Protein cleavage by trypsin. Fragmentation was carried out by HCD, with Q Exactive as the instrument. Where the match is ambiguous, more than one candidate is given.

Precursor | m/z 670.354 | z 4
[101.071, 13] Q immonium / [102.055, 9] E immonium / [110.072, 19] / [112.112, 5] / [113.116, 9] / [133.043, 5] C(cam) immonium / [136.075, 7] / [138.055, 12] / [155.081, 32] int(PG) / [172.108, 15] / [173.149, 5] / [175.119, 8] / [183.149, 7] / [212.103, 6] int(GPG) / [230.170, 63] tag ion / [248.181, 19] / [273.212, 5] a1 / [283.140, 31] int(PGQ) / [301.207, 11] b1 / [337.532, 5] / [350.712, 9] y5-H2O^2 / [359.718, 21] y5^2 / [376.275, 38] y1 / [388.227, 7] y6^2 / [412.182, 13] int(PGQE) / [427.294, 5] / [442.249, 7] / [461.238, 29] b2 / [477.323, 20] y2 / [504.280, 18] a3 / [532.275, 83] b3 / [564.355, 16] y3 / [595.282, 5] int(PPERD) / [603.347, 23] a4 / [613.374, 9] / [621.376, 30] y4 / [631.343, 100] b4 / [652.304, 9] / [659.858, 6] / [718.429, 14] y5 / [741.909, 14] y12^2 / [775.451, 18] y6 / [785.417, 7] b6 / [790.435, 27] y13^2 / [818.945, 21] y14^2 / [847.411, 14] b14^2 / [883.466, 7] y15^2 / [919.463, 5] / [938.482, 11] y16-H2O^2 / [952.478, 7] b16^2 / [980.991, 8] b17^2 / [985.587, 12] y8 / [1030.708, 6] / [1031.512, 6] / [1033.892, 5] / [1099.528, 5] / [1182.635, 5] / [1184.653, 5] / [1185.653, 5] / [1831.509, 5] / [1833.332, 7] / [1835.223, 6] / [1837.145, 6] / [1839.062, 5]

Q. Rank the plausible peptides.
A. [+229.1629]-AC[+57.0215]AVPGQEGPPERDPLGPGSTK[+229.1629]
Confidence: secure
Other contenders: n/a